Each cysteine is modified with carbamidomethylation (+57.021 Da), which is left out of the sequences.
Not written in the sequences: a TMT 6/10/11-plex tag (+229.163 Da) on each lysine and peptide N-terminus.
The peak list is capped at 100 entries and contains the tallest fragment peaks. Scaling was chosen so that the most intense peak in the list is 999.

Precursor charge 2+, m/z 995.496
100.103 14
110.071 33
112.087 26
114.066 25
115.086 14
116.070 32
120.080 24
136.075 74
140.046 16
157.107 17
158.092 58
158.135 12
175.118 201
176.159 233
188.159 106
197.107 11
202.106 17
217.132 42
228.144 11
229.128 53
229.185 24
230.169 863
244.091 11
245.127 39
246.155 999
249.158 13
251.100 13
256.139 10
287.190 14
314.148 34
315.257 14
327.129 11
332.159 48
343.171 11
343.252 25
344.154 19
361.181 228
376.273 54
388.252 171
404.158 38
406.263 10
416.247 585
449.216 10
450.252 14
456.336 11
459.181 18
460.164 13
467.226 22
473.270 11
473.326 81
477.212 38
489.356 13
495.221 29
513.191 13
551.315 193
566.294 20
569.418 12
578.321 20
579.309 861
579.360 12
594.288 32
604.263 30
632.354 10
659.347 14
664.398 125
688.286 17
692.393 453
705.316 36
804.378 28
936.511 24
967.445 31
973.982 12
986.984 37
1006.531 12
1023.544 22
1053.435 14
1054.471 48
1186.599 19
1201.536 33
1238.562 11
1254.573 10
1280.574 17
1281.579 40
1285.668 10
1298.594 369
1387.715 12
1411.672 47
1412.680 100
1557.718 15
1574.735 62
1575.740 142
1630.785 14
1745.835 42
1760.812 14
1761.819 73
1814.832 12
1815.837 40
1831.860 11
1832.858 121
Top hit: WYIPFSYVTGADDAR
Est. probability: 0.99
PTMs: only the fixed ones | Molecular formula: C91[13C]4H133N20[15N]O26 | Theoretical neutral mass: 1988.9835 Da | Share of listed intensity explained: 78% | Bonds covered: 12 of 14 | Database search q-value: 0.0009 | From protein: glutamyl aminopeptidase (NEMVEDRAFT_v1g207110, A7S5H5) | Location: 324-338
Peak labels: {"y1": 175.12, "y2": 246.16, "y3": 361.18, "y6": 604.26, "y7": 705.32, "y8": 804.38, "y9": 967.45, "y10": 1054.47, "y11": 1201.54, "y12": 1298.59, "y13": 1411.67, "y14": 1574.74, "b1": 416.25, "b2": 579.31, "b3": 692.39, "b5": 936.51, "b6": 1023.54, "b7": 1186.60, "b8": 1285.67, "y1-H2O": 157.11, "y1-NH3": 158.09, "y2-H2O": 228.14, "y2-NH3": 229.13, "y3-H2O": 343.17, "y3-NH3": 344.15, "y4-NH3": 459.18, "y7-NH3": 688.29, "y12-H2O": 1280.57, "y12-NH3": 1281.58, "y14-NH3": 1557.72, "a1": 388.25, "a2": 551.32, "a3": 664.40, "p-NH3^2": 986.98, "internal PF-CO": 217.13, "internal GAD": 244.09, "internal PF": 245.13, "internal SY": 251.10, "internal PFS-H2O": 314.15, "internal PFS": 332.16, "internal PFSY": 495.22, "internal PFSYV": 594.29, "immonium R-NH3": 112.09, "immonium F": 120.08, "immonium Y": 136.08, "whole tag": 230.17}

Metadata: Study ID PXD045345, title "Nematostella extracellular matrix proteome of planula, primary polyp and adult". Material from Nematostella vectensis was analysed. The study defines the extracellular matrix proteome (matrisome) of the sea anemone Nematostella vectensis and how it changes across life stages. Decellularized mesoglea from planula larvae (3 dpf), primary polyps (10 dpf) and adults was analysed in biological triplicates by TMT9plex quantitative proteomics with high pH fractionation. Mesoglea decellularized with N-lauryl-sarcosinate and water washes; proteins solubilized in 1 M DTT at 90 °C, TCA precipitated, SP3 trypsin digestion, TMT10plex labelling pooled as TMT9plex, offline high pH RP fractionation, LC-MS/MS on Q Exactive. The protease here was trypsin. MS/MS acquired on Q Exactive.